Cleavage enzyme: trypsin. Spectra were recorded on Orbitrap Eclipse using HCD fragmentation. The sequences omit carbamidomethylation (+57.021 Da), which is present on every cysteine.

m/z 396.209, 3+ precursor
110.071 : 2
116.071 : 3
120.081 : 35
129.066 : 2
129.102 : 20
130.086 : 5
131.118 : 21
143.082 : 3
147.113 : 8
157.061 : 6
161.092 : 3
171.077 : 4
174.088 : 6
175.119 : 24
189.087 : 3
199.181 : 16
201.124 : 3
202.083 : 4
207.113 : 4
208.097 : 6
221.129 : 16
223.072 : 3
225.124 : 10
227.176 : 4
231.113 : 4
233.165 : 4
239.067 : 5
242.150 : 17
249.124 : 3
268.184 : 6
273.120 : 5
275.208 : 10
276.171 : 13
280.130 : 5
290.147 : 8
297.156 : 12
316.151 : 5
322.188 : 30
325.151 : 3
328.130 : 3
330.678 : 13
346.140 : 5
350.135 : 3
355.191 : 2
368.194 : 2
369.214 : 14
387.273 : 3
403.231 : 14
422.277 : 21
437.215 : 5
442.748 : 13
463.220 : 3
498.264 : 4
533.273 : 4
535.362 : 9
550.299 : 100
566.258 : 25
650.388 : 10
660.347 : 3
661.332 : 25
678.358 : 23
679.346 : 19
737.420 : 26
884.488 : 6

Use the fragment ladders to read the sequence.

From precursor m/z 396.209 and charge 3+, the neutral mass comes to 1185.605 Da.

y series read C-terminus first; origin at water plus a proton (19.018):
y1 147.113: +128.095 = K
y2 275.208: +128.095 = K
y3 422.277: +147.069 = F
y4 535.362: +113.085 = L/I
y5 650.388: +115.026 = D
y6 737.420: +87.032 = S
y7 884.488: +147.068 = F
Step from the final y ion to the whole peptide (MH+): 302.12 = a stretch that the mass alone does not identify

Result: (302.12 Da)FSDLFKK, incomplete where a mass is shown. L stands for leucine or isoleucine, which have the same mass.

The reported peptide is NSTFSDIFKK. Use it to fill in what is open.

Gap 302.12 -> NST (302.123)
Its calculated mass is 1185.603 Da, and the precursor gives 1185.605.

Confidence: 0.99
Peak annotations:
| m/z | ion |
|---|---|
| 120.08 | Imm-F |
| 737.42 | y6 |
| 422.28 | y3 |
| 129.10 | y1-H2O |
| 369.21 | y6²⁺ |
| 442.75 | y7²⁺ |
| 650.39 | y5 |
| 275.21 | y2 |
| 535.36 | y4 |
| 147.11 | y1 |
| 174.09 | a2 |
| 884.49 | y7 |
| 268.18 | y4²⁺ |
| 316.15 | int SDI |
| 130.09 | y1-NH3 |
| 202.08 | b2 |
| 350.14 | int FSD |
| 463.22 | int FSDI |